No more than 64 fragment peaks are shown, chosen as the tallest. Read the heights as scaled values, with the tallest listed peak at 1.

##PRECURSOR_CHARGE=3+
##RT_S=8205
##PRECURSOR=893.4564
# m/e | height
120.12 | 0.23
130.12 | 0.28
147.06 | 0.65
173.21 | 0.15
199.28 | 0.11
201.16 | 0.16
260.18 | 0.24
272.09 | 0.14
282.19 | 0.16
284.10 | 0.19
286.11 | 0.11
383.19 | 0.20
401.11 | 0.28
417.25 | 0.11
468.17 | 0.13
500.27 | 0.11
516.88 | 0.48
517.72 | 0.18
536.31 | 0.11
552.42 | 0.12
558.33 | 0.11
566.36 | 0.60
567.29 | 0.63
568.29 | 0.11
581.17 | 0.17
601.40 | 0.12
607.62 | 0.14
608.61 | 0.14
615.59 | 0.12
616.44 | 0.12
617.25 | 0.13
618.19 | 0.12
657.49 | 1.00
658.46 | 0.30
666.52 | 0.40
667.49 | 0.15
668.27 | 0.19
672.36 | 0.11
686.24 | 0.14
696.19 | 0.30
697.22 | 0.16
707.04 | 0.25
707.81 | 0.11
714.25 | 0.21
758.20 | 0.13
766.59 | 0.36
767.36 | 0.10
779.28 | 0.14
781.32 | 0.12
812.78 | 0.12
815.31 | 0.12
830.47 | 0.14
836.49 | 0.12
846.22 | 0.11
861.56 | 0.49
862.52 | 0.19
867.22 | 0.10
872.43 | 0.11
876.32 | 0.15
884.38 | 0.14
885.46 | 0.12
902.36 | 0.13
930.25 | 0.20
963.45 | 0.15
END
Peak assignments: Imm-F (120.12); y_1 (147.06); y_2 (260.18); b_3 (286.11); b_10 2+ (516.88); b_5 (536.31); b_11 2+ (566.36); y_5 (581.17); b_13-H2O 2+ (657.49); b_13 2+ (666.52); b_6 (696.19); b_6 13C (697.22); b_15 2+ (766.59); b_8-H2O (872.43); y_9 (963.45)
Peptide candidates:
#1 VDALHC(cam)PPAAVVTVTPSPEGVFSSLQ - 0.99
Modified residues: carbamidomethylation on C6
Formula: C119H188N30O38S
Monoisotopic mass: 2677.3422 Da
Matched intensity: 39%
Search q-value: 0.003
Termini: one end was not made by the enzyme

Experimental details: Protein digestion was performed with trypsin. The peptide ions were fragmented by HCD. Fragment m/z values are accurate only to about 0.5.